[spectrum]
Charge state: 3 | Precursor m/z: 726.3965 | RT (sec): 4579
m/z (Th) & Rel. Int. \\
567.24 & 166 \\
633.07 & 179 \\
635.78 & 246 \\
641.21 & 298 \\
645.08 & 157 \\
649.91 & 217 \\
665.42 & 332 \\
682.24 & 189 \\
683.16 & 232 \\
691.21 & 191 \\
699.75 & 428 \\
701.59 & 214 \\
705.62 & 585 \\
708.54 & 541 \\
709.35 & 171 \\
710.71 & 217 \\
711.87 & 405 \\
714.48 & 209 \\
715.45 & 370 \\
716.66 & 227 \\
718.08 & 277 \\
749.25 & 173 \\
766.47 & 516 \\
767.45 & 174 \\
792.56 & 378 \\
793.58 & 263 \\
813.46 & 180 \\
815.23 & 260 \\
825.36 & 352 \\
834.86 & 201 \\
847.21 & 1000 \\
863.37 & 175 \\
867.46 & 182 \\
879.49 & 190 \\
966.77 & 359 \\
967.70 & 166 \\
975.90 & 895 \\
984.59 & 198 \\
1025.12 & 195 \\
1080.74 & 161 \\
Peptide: [Carbamidomethyl]-AVEKLSVEALNSLTGEFKGK, more likely than not, 75%; else AVEK[Carbamidomethyl]LSVEALNSLTGEFKGK, less likely, 5%
Precursor neutral mass: 2176.168 Da
Matched peaks for the first candidate: y6 = 665.42, y7 +T = 766.47, y8 +L = 879.49, y9 +S = 966.77, y10 +N = 1080.74, y12++ +AL = 633.07, y16++ = 847.21, y18++ +EK = 975.90, y19++ +V = 1025.12, b9 = 984.59, b12++ +LNS = 649.91, y7 isotope = 767.45, y9 isotope = 967.70

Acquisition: The sample under study is from Mus musculus. Digestion: trypsin. MS2 spectra: CID, acquired on LTQ Orbitrap Elite. Low-resolution MS/MS; allow 0.5 m/z on fragment masses.